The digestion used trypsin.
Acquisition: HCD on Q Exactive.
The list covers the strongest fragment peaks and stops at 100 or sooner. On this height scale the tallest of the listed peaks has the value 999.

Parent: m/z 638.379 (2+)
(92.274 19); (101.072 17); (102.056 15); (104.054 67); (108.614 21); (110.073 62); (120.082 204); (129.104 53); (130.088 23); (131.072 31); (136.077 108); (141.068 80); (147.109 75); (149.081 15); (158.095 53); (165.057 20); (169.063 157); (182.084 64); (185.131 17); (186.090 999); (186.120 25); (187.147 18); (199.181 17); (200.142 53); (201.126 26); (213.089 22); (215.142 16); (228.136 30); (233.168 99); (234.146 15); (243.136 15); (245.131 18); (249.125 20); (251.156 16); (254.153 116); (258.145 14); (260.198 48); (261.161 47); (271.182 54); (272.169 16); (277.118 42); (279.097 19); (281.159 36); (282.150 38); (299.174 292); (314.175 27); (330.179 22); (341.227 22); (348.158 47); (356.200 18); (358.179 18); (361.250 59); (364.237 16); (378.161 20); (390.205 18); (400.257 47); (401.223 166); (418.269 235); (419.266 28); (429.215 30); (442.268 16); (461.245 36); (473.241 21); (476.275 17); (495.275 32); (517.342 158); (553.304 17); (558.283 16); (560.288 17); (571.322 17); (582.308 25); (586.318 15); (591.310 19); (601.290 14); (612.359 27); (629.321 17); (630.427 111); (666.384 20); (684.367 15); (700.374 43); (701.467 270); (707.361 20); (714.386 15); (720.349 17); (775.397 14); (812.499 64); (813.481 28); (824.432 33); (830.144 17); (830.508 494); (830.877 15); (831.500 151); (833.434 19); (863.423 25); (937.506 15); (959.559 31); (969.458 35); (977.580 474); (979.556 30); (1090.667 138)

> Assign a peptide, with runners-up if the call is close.
ANLFEALVGTLK (prob. 99%)

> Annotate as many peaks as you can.
| m/z | ion |
|---|---|
| 260.198 | y_2 |
| 361.250 | y_3 |
| 418.269 | y_4 |
| 517.342 | y_5 |
| 630.427 | y_6 |
| 701.467 | y_7 |
| 830.508 | y_8 |
| 977.580 | y_9 |
| 1090.667 | y_10 |
| 186.090 | b_2 |
| 299.174 | b_3 |
| 129.104 | y_1-H2O |
| 130.088 | y_1-NH3 |
| 400.257 | y_4-H2O |
| 812.499 | y_8-H2O |
| 813.481 | y_8-NH3 |
| 169.063 | b_2-NH3 |
| 282.150 | b_3-NH3 |
| 429.215 | b_4-NH3 |
| 158.095 | a_2 |
| 271.182 | a_3 |
| 185.131 | internal-AL |
| 187.147 | internal-TL-CO |
| 200.142 | internal-NL-CO |
| 215.142 | internal-TL |
| 228.136 | internal-NL |
| 233.168 | internal-LF-CO |
| 261.161 | internal-LF |
| 314.175 | internal-EAL |
| 348.158 | internal-FEA |
| 390.205 | internal-LFE |
| 461.245 | internal-LFEA |
| 102.056 | immonium E |
| 120.082 | immonium F |